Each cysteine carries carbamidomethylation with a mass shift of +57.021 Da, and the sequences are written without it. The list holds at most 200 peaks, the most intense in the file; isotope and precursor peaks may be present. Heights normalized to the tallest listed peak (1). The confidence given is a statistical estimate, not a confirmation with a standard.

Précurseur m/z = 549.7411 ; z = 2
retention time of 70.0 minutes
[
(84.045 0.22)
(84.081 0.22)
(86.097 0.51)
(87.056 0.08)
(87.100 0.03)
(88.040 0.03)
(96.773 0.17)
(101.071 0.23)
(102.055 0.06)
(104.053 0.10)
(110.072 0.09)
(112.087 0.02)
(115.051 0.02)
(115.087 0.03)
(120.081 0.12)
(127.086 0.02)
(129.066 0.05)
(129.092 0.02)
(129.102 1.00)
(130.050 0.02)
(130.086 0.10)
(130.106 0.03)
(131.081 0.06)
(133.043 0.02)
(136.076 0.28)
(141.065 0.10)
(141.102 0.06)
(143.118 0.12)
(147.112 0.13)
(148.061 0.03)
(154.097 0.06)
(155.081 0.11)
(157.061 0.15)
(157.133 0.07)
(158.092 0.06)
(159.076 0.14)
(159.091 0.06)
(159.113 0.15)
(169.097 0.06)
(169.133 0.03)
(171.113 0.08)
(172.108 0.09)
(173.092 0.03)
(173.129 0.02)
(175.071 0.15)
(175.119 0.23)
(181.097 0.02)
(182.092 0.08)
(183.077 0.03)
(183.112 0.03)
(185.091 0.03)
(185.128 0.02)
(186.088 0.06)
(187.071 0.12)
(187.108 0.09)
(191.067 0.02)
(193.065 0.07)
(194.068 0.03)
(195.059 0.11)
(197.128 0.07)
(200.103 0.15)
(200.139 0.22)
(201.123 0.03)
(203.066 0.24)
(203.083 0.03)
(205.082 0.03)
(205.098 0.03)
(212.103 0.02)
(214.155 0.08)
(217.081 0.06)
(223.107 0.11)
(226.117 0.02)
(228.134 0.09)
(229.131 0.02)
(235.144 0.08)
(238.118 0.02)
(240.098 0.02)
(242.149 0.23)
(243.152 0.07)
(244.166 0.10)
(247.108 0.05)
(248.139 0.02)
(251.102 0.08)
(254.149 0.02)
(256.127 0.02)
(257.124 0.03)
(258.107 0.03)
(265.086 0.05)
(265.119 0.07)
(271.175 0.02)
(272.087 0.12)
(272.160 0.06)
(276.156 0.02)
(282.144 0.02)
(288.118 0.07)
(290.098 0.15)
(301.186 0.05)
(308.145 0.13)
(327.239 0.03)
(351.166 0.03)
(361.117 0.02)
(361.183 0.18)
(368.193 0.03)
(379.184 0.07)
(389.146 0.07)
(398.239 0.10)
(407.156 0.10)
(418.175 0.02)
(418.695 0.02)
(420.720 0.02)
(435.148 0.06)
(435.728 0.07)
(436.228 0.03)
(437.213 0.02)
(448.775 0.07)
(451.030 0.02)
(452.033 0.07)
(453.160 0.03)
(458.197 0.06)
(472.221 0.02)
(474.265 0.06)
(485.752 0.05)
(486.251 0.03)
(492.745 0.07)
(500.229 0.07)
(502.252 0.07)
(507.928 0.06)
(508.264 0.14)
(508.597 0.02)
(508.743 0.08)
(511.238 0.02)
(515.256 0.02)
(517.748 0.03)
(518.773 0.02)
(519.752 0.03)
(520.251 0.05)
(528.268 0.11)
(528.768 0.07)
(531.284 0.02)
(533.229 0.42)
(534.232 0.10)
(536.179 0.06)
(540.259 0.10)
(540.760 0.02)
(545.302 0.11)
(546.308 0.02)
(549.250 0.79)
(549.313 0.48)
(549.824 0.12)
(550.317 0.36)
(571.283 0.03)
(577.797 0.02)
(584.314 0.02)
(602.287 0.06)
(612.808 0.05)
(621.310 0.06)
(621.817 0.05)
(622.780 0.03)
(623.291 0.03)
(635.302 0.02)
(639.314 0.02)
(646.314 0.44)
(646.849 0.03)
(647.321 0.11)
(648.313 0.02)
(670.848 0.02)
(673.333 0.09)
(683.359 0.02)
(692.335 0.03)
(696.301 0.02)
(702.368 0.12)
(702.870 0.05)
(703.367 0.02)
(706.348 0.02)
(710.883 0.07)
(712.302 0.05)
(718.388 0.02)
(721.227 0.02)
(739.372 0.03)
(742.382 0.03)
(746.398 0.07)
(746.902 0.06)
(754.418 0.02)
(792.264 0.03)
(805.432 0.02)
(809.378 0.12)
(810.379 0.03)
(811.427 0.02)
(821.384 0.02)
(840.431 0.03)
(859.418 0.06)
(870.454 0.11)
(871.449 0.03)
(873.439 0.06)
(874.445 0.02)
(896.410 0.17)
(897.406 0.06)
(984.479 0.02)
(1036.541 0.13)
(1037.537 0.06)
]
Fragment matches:
mz,ion
84.045,immonium E-H2O
86.097,immonium L/I
87.100,immonium L/I isotope
88.040,immonium D
102.055,immonium E
112.087,immonium R-NH3
136.076,immonium Y
175.071,a2
191.067,y2
203.066,b2
272.087,b3-H2O
290.098,b3
435.148,b4-H2O
453.160,b4
458.197,y4-H2O
533.229,y5
534.232,y5 isotope
646.314,y6
647.321,y6 isotope
809.378,y7
810.379,y7 isotope
896.410,y8
897.406,y8 isotope
Candidates:
1. SDSYLGREN(+0.98)G 0.55
Observed mass: 1097.468 Da

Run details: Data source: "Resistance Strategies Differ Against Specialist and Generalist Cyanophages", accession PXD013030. Digestion enzyme: trypsin. Recorded with HCD fragmentation (instrument: Q Exactive).